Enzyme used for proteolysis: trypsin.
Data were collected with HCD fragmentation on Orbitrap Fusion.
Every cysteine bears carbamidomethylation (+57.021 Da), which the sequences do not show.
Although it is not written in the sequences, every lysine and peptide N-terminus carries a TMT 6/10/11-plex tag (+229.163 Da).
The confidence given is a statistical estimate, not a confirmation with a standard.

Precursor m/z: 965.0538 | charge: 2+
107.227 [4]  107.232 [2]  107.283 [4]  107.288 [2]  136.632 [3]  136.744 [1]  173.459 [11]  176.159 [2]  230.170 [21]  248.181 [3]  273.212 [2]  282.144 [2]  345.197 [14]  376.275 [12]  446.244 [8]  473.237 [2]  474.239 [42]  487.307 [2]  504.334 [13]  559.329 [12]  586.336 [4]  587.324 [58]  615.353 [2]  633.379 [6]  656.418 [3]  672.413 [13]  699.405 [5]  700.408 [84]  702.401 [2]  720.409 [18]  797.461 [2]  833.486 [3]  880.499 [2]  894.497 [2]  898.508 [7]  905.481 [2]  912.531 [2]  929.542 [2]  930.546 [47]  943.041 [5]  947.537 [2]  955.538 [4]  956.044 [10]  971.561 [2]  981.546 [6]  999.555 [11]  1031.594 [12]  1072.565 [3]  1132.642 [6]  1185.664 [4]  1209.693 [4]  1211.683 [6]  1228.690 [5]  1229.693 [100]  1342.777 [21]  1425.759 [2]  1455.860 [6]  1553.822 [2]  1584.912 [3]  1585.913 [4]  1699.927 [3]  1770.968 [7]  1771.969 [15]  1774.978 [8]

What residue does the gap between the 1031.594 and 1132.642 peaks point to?
The peaks are 101.048 apart, matching threonine (T) with residue mass 101.048.

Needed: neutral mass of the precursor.
Neutral mass = 2 × (m/z − 1.00728) = 1928.093 Da.

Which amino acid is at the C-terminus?
Lysine, i.e. K.

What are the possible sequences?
{"DEILPTTPISEQK": "99%"}

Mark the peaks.
230.170 (whole tag) | 345.197 (b1) | 376.275 (y1) | 446.244 (a2) | 474.239 (b2) | 487.307 (y2-NH3) | 504.334 (y2) | 559.329 (a3) | 587.324 (b3) | 615.353 (y9++) | 633.379 (y3) | 672.413 (a4) | 700.408 (b4) | 702.401 (y4-H2O) | 720.409 (y4) | 797.461 (b5) | 833.486 (y5) | 880.499 (b6-H2O) | 898.508 (b6) | 912.531 (y6-H2O) | 930.546 (y6) | 956.044 (precursor-H2O++) | 971.561 (a7) | 981.546 (b7-H2O) | 999.555 (b7) | 1031.594 (y7) | 1132.642 (y8) | 1209.693 (b9) | 1211.683 (y9-H2O) | 1229.693 (y9) | 1342.777 (y10) | 1425.759 (b11) | 1455.860 (y11) | 1553.822 (b12) | 1584.912 (y12) | 1585.913 (y12 isotope)

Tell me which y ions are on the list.
y1, y2, y3, y4, y5, y6, y7, y8, y9, y10, y11 and y12.

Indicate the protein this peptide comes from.
Small ribosomal subunit protein uS3 (RPS3, P23396), residues 215 to 227.